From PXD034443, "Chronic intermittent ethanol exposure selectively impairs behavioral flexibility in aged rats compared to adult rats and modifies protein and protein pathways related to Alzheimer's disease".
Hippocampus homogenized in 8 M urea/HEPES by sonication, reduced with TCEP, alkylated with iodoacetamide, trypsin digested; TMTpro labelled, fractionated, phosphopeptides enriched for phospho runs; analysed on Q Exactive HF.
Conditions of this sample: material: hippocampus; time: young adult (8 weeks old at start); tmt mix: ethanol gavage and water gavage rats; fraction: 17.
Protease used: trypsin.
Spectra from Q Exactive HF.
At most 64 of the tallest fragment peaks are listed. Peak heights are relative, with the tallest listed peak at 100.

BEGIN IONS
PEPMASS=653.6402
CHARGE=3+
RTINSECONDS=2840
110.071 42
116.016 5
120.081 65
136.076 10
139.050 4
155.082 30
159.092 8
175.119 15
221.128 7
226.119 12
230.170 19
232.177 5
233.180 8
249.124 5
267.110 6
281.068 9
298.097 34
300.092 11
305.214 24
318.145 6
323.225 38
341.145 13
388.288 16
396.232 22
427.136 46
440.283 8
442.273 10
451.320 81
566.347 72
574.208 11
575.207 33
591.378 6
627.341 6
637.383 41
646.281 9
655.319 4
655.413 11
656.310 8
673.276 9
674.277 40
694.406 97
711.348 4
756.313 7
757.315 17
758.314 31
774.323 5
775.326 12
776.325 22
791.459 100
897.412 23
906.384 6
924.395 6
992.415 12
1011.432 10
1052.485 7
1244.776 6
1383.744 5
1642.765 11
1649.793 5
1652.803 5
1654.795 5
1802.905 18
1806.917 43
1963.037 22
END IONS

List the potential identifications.
C[+57.0215]HEFVTFSC[+57.0215]PGADK[+304.2071]
Conf.: 0.99
Also possible: none close

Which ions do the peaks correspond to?
y5 791.46
y4 694.41
y1 451.32
y2 566.35
immonium F 120.08
b3 427.14
immonium H 110.07
y3 637.38
b2 298.10
internal PG 155.08
tag ion 305.21
y5²⁺ 396.23
internal PGAD 341.15
internal PGA 226.12
b4 574.21
b5 673.28
b6-H2O 756.31
internal TF-CO 221.13
internal HE 267.11
internal TF 249.12
b6 774.32

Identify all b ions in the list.
b2, b3, b4, b5 and b6.

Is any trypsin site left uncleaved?
Missed cleavages: none.

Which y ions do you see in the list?
y1, y2, y3, y4 and y5.